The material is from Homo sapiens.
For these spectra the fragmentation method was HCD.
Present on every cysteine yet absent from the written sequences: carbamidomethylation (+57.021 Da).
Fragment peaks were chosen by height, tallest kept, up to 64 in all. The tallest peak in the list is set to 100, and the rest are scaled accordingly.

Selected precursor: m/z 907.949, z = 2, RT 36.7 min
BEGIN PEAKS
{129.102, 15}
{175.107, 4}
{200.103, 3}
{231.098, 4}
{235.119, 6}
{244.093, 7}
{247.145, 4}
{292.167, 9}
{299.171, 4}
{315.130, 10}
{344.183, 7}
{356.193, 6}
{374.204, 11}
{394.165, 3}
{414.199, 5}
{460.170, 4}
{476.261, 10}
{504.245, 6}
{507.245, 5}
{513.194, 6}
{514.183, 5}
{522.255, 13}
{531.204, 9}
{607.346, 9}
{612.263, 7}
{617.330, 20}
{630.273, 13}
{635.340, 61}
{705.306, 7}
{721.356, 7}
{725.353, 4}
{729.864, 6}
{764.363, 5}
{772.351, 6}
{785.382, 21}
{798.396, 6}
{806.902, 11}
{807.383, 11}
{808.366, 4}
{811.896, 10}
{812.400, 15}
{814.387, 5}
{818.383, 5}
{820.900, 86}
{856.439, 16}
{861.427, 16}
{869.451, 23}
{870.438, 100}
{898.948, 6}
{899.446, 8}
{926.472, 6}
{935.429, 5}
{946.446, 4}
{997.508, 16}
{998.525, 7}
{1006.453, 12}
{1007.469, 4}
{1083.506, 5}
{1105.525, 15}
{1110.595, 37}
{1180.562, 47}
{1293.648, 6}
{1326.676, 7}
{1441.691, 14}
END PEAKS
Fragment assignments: {"b16^2": 870.438, "b15^2": 820.900, "b5": 635.340, "y12": 1180.562, "b10": 1110.595, "b7": 869.451, "b14^2": 785.382, "b5-H2O": 617.330, "b16-H2O^2": 861.427, "b9": 997.508, "b15-H2O^2 13C": 812.400, "b13": 1441.691, "b4": 522.255, "y4": 374.204, "internal DQA": 315.130, "b15-H2O^2": 811.896, "internal PHGAI": 476.261, "b2": 292.167, "a5": 607.346, "precursor-NH3^2": 899.446, "internal TEL": 344.183, "b13^2": 721.356, "internal DQ": 244.093, "b12": 1326.676, "y7": 705.306, "y4-H2O": 356.193, "precursor-H2O^2": 898.948, "internal PH": 235.119, "y13": 1293.648, "b8": 926.472, "b4-H2O": 504.245, "internal YTEL": 507.245, "y8": 818.383, "internal DQAV": 414.199, "y11": 1083.506, "internal SEDQ": 460.170, "internal TE": 231.098, "y10": 946.446, "y2": 175.107, "internal QAV": 299.171, "internal QA": 200.103}
Top hit: KYTELPHGAISEDQAVG, probability 99%
PTMs: none | Explained intensity: 78% | Organism: Homo sapiens